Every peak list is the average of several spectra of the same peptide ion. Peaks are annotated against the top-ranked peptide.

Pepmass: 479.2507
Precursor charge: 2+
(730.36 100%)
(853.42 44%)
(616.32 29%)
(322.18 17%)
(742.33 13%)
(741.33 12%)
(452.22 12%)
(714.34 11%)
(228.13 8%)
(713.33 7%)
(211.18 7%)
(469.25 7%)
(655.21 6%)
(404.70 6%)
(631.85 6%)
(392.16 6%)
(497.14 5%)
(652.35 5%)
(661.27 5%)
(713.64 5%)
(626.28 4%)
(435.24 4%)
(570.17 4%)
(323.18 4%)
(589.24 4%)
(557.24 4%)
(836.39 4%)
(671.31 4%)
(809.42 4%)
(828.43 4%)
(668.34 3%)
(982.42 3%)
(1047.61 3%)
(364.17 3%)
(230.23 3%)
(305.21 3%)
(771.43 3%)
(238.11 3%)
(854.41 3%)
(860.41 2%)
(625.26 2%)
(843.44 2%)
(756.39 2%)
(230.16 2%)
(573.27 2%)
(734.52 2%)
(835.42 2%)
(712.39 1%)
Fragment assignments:
  228.13 b(2)+
  322.18 y(2)+
  452.22 y(3)-NH3+
  469.25 y(3)+
  616.32 y(4)+
  713.33 y(5)-NH3+
  730.36 y(5)+
  843.44 y(6)+
Best match: NINFFFR
Estimated confidence: confident, 99%
PTMs: none; Elemental formula: C47H64N12O10; Theoretical neutral mass: 956.4868 Da; Explained intensity: 46%

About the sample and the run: Source organism: Zea mays. Frag. method: CID.